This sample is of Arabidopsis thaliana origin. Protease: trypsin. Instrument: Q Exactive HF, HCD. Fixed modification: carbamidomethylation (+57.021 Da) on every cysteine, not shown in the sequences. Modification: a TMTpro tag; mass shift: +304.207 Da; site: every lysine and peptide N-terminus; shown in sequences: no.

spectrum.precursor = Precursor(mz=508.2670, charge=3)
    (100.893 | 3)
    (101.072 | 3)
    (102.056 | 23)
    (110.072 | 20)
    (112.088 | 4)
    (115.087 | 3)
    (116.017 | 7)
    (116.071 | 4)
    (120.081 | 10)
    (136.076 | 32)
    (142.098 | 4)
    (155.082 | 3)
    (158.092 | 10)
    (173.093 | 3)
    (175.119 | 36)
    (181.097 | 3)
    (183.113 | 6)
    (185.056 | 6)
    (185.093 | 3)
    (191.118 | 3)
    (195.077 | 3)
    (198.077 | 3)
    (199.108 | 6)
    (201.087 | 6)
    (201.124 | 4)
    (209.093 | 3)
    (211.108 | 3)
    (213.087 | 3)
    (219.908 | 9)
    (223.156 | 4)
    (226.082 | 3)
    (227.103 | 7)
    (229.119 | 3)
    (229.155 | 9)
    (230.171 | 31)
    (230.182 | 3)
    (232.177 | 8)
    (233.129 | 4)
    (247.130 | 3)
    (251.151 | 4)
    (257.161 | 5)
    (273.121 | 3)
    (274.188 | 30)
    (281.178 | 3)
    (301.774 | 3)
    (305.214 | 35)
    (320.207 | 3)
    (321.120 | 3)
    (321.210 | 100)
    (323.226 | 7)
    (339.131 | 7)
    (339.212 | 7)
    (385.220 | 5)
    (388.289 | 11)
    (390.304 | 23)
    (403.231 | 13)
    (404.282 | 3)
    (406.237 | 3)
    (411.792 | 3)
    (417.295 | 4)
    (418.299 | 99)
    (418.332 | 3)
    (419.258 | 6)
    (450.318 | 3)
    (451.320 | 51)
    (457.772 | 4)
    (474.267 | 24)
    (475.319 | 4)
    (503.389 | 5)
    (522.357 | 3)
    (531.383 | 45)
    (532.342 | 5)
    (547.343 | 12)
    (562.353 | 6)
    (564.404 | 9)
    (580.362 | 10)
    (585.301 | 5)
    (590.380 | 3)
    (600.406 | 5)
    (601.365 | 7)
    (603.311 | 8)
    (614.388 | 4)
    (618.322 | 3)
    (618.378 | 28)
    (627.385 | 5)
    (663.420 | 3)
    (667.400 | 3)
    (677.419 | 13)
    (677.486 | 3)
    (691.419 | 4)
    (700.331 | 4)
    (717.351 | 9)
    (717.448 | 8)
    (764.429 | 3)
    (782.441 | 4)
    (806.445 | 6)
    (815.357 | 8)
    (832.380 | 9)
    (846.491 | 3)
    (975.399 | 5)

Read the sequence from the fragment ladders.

The precursor at m/z 508.2670 with charge 3+ has a neutral mass of 1521.779 Da.

The y series is read from the C-terminus and starts from water plus a proton (19.018):
y1 175.119: +156.101 = R
y2 274.188: +99.069 = V
y3 403.231: +129.043 = E
y4 474.267: +71.036 = A
y5 603.311: +129.044 = E
y6 717.351: +114.040 = N
y7 832.380: +115.029 = D
From the final y ion to the full peptide (MH+): 690.41 = a stretch that the mass alone does not identify

b ladder (N-terminus first), start = proton (1.007):
b1 418.299: +417.292 = L/I with the terminal +304.21
b2 531.383: +113.084 = L/I
b3 691.419: +160.036 = C(+57.02)
b4 806.445: +115.026 = D

matched_peptide = LLCDNEAEVR; calculated_mass = 1521.778 Da. The ladders do not distinguish L from I.

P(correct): 0.99
Assignments:
* 175.119 = y1
* 274.188 = y2
* 403.231 = y3
* 474.267 = y4
* 603.311 = y5
* 717.351 = y6
* 832.380 = y7
* 418.299 = b1
* 531.383 = b2
* 691.419 = b3
* 806.445 = b4
* 158.092 = y1-NH3
* 257.161 = y2-NH3
* 385.220 = y3-H2O
* 585.301 = y5-H2O
* 700.331 = y6-NH3
* 815.357 = y7-NH3
* 390.304 = a1
* 503.389 = a2
* 663.420 = a3
* 102.056 = imm E
* 112.088 = imm R-NH3
* 305.214 = tag ion
Further peaks fit a co-eluting peptide: IEAVEPEK [z=3] - y1 451.320, b2 547.343, y2 580.362, b3 618.378, y3 677.419, b4 717.448, b5 846.491